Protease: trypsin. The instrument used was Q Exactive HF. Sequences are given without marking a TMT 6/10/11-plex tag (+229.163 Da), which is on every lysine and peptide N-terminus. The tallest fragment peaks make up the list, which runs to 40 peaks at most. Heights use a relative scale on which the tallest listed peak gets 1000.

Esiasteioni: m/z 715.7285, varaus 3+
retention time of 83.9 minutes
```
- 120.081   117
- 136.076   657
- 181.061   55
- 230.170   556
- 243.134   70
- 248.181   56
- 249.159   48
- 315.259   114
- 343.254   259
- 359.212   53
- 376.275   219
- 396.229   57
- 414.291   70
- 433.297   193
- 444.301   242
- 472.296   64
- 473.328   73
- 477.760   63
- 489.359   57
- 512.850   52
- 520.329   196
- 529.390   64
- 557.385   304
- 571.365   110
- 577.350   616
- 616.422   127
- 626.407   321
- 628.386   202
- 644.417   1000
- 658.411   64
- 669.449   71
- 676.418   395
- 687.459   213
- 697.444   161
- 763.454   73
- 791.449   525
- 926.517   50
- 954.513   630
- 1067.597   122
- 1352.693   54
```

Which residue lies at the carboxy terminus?
The residue is lysine (K).

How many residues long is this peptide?
Peptide length = 16 residues.

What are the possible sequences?
ELVGYYIESSVVGSGK, secure, 99%

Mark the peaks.
- 136.076: imm. Y
- 230.170: whole tag
- 243.134: int IE
- 359.212: b1
- 376.275: y1
- 433.297: y2
- 444.301: a2
- 472.296: b2
- 520.329: y3
- 571.365: b3
- 577.350: y4
- 628.386: b4
- 658.411: y5-H2O
- 676.418: y5
- 763.454: a5
- 791.449: b5
- 926.517: a6
- 954.513: b6
- 1067.597: b7
- 1352.693: b10-H2O

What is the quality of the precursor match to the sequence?
Theory gives m/z 715.7330; the error is then -6.2 ppm.